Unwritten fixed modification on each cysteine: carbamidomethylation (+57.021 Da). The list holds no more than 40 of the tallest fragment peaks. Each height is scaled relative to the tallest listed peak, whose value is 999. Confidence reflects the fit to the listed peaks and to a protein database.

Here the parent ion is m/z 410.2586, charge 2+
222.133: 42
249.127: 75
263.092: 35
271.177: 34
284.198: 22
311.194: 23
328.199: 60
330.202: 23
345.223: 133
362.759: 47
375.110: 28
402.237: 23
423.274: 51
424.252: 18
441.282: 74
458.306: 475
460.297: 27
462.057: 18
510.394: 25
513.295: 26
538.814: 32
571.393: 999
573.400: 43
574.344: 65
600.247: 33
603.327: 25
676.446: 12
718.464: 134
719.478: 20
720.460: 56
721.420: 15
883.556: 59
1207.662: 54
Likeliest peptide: TFLLGLR (confidence 99%)
Mods: none
Monoisotopic mass: 818.5014 Da
Error: +1.5 ppm
Protein match: Ferrichrome-iron receptor (BKM63_15575, A0A1J7CN82)
Protein's organism: Flavobacterium johnsoniae
Residues whose order the peaks leave open: G5-R7
Identified fragments: b2 249.127; y2-NH3 271.177; int(LLG) 284.198; y3-NH3 328.199; y3 345.223; y4-NH3 441.282; y4 458.306; y5 571.393; y6 718.464

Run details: Material from Flavobacterium johnsoniae was analysed. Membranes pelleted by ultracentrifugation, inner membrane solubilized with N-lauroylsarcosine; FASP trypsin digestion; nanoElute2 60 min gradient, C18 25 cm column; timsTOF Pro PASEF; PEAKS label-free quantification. Digestion: trypsin. Instrument for these spectra: timsTOF Pro.